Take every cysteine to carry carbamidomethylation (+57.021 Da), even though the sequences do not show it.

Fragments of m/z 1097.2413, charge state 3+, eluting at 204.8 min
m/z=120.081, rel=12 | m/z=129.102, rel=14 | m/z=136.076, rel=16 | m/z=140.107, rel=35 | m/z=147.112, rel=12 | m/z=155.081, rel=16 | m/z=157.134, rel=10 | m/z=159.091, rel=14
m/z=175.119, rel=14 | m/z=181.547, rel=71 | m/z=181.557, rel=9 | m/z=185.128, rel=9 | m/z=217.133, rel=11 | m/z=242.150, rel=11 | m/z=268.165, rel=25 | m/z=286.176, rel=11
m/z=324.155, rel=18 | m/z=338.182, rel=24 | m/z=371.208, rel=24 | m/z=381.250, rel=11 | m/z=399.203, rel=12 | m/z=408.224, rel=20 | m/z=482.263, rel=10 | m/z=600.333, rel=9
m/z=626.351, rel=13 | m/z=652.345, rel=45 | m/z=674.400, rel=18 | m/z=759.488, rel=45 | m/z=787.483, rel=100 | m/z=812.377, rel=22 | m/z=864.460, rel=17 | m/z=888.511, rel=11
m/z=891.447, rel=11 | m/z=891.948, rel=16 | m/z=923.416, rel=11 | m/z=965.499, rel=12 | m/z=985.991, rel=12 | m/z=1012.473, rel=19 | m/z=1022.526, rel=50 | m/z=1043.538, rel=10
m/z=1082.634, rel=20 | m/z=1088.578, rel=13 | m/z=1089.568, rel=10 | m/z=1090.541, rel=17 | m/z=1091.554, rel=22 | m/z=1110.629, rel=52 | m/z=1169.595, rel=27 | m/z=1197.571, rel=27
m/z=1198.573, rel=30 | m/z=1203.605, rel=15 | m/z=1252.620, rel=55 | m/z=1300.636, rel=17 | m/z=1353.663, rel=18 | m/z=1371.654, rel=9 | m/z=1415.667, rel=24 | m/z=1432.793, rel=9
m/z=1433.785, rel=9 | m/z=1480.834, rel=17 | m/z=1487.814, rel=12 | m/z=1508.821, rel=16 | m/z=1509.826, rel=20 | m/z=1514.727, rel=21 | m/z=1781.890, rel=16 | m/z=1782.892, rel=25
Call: VRGTLFLPPEPGPFPGIVDMFGTGGGLLEYR
Match confidence: 0.90
Modified residues: none; Precursor mass error: +0.5 ppm; Explained intensity: 53%; Backbone bonds with an ion: 14 of 30
Peak identities:
* 175.119 = y1
* 338.182 = y2
* 864.460 = y8
* 965.499 = y9
* 1022.526 = y10
* 1169.595 = y11
* 1300.636 = y12
* 1415.667 = y13
* 1514.727 = y14
* 1781.890 = y17
* 891.447 = y17²⁺
* 1090.541 = y21²⁺
* 1203.605 = y23²⁺
* 674.400 = b6
* 787.483 = b7
* 1110.629 = b10
* 1508.821 = b14
* 120.081 = b2-NH3²⁺
* 759.488 = a7
* 1082.634 = a10
* 1480.834 = a14
* 1091.554 = precursor-NH3³⁺
* 268.165 = int PGI
* 324.155 = int PPE
* 399.203 = int PGPF
* 482.263 = int PGIVD
* 136.076 = imm(Y)
* 891.948 = y17²⁺ 13C
* 1509.826 = b14 13C
* 1782.892 = y17 13C
Likely interfering peptide: AITISSALQAGTVWVNCYGVVSAQCPFGGFK [z=3] - y1 147.112, b2 185.128, b3 286.176, y4 408.224, y6 652.345, y7 812.377, y11 1197.571, y13 1353.663

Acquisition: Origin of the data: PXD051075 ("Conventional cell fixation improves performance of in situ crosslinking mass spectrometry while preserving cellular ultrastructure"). Species listed for the study: Escherichia coli and Homo sapiens. The sample: strain: A549; material: cells; treatment: 4% formaldehyde fixation; dose: 1 mM labeling reagent; time: 30 min labeling; medium: Ham's F-12K with 10% FBS. Proteolysis was carried out with trypsin. Instrument: Orbitrap Eclipse, HCD.